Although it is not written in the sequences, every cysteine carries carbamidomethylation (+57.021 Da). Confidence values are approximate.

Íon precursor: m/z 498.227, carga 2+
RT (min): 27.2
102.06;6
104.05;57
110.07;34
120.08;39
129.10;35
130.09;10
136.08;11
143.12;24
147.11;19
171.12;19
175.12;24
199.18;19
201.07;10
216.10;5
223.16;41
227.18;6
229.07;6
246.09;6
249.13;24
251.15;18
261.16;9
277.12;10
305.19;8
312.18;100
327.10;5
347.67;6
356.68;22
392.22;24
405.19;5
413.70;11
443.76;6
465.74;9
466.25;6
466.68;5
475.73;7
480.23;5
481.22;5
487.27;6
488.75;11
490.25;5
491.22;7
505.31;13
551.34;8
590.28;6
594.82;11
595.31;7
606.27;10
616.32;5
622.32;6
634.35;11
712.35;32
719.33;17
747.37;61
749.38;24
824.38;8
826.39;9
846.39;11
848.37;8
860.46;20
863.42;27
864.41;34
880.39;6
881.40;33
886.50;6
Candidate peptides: {"FEEVDDNK": "90%"}
PTMs: none
Molecular formula: C42H62N10O18
Calculated monoisotopic mass: 994.4244 Da
Matched intensity: 18%
Bonds covered: 6 of 7
Species: Carnobacterium divergens
Precursor neutral mass: 994.439 Da
Specificity: one end was not made by the enzyme
Identified fragments:
imm. F: 120.08
y1-H2O: 129.10
a2: 249.13
y1: 147.11
y6: 719.33
y1-NH3: 130.09
b2: 277.12
y2: 261.16
y7: 848.37
y4: 491.22
y5: 590.28
imm. E: 102.06

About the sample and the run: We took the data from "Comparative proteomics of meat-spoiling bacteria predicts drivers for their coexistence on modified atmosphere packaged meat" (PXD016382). Recorded for this sample: material: bacterial cells; medium: meat simulation medium; time: exponential growth phase. Proteins were proteolysed with trypsin. Fragment spectra were generated by HCD and measured on Q Exactive HF-X.